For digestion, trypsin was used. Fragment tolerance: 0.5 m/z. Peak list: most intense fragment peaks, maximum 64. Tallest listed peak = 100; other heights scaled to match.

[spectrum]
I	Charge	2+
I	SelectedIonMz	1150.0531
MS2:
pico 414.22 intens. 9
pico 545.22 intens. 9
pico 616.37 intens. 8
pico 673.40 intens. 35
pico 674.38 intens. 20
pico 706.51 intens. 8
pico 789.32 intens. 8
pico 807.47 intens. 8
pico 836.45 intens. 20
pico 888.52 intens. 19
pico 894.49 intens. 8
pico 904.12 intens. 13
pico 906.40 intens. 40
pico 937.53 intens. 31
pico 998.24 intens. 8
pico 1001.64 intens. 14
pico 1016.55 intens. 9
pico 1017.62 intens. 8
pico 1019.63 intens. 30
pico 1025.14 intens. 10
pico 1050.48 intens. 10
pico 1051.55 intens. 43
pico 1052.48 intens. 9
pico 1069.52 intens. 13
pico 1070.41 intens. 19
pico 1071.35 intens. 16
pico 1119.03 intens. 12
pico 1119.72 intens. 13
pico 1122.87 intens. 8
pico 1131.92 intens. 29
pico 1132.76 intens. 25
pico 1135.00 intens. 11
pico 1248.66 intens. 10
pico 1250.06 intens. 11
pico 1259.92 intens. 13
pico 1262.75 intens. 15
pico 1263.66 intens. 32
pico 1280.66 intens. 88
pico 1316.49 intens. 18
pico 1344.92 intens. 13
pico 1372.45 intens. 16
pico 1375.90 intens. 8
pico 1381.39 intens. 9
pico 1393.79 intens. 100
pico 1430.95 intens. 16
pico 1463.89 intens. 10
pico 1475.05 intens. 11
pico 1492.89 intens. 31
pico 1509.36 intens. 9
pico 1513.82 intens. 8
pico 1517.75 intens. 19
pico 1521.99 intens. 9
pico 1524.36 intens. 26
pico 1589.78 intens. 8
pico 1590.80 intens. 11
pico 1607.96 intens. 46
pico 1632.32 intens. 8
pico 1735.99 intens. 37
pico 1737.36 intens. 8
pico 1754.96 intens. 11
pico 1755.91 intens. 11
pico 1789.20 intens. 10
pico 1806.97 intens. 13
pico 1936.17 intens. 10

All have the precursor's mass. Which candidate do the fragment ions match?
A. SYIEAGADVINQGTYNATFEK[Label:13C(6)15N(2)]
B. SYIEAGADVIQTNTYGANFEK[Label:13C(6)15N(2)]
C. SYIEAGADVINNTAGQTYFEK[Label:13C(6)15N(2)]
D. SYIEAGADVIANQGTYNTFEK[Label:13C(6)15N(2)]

B, that is, SYIEAGADVIQTNTYGANFEK[Label:13C(6)15N(2)]. The number of matched b and y ions is 12 for A, 21 for B, 13 for C and 12 for D.

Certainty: very high
Interpreted peaks: 414.22 = y3-NH3, 545.22 = y4, 616.37 = y5, 673.40 = y6, 789.32 = b8-H2O, 807.47 = b8, 836.45 = y7, 888.52 = b9-H2O, 904.12 = y17^2, 906.40 = b9, 937.53 = y8, 1001.64 = b10-H2O, 1019.63 = b10, 1025.14 = y19^2, 1051.55 = y9, 1052.48 = y9 iso1, 1248.66 = b12, 1262.75 = y11-H2O, 1263.66 = y11-NH3, 1280.66 = y11, 1393.79 = y12, 1463.89 = b14, 1492.89 = y13, 1589.78 = y14-H2O, 1590.80 = y14-NH3, 1607.96 = y14, 1735.99 = y16, 1754.96 = b17, 1755.91 = b17 iso1, 1806.97 = y17